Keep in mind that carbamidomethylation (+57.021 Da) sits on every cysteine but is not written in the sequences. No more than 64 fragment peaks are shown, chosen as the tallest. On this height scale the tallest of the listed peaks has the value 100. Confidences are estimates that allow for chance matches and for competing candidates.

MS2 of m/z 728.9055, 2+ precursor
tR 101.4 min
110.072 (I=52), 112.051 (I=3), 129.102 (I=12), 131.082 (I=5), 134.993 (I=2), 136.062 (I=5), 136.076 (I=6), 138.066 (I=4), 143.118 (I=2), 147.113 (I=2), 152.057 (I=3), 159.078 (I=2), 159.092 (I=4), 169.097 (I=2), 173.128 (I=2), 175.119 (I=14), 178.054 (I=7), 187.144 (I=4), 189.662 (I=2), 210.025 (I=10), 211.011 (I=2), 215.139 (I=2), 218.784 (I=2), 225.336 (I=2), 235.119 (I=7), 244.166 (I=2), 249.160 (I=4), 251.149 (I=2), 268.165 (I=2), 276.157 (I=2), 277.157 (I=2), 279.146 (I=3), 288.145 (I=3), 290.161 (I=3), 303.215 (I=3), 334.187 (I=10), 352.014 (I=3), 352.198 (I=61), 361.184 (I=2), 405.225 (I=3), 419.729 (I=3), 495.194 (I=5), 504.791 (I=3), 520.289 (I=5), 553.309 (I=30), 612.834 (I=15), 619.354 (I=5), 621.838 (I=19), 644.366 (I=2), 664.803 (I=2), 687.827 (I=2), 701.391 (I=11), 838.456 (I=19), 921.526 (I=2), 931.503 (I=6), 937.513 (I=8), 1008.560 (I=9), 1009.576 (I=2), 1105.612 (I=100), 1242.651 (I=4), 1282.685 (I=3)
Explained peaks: 175.119 is y1 +R, 361.184 is y3 +AD, 644.366 is y6 +GIL, 701.391 is y7 +G, 838.456 is y8 +H, 419.729 is y8 2+, 937.513 is y9 +V, 1008.560 is y10 +A, 504.791 is y10 2+, 1105.612 is y11 +P, 553.309 is y11 2+, 1242.651 is y12 +H, 621.838 is y12 2+, 215.139 is b2 +TL, 352.198 is b3 +H, 520.289 is b5 +PA, 619.354 is b6 +V, 1282.685 is b13, 612.834 is y12-H2O 2+, 334.187 is b3-H2O, 187.144 is a2, 169.097 is int. PA, 235.119 is int. HP, 251.149 is int. LH, 268.165 is int. PAV, 405.225 is int. HPAV, 110.072 is immonium H
First choice: TLHPAVHGGILADR, probability 99%
Mods: none
Bonds covered: 9 of 13
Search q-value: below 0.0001
Organism: Staphylococcus aureus
Residues whose order the peaks leave open: T1-L2, G9-L11, A12-D13

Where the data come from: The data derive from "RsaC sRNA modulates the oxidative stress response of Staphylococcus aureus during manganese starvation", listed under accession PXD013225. The biological material was derived from Staphylococcus aureus. The sample: material: cytoplasmic proteins; method: label-free nanoLC-MS/MS. Protein cleavage by trypsin.